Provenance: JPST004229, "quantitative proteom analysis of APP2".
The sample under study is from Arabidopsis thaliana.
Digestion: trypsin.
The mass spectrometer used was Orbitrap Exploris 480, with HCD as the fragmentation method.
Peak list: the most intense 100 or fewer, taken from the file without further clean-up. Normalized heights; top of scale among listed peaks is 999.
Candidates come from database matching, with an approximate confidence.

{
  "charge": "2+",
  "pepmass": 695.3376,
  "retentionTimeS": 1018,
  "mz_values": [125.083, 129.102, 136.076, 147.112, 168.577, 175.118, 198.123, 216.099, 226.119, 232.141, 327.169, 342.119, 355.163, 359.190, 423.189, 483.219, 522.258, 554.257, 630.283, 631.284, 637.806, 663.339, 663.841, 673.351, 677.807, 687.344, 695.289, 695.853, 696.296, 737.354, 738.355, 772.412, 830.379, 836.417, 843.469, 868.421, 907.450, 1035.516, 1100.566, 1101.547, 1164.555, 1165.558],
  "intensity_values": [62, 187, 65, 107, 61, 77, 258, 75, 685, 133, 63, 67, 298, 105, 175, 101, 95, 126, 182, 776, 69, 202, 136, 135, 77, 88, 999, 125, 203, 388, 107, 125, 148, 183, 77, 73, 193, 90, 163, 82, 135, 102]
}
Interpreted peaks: 147.11 = y1, 423.19 = y3, 522.26 = y4, 737.35 = y6, 836.42 = y7, 907.45 = y8, 1035.52 = y9, 1164.56 = y10, 226.12 = b2, 355.16 = b3, 483.22 = b4, 554.26 = b5, 868.42 = b8, 129.10 = y1-H2O, 359.19 = y3-CH4SO, 673.35 = y6-CH4SO, 637.81 = y11-H2O++, 198.12 = a2, 327.17 = a3, 663.34 = parent-CH4SO++, 216.10 = internal SQ, 663.84 = parent-CH4SO++ iso1, 738.36 = y6 iso1, 1165.56 = y10 iso1
Match: PQEQAVSQVM[+15.9949]EK [high, 99%]
Elemental formula: C57H96N16O22S
Calculated mass: 1388.6606 Da
Precursor mass error: +0.0 ppm
Matched intensity: 54%
Neutral mass: 1388.661 Da
Specificity: one end was not made by the enzyme
Order not shown by the fragments: P1-Q2, S7-Q8, M10-E11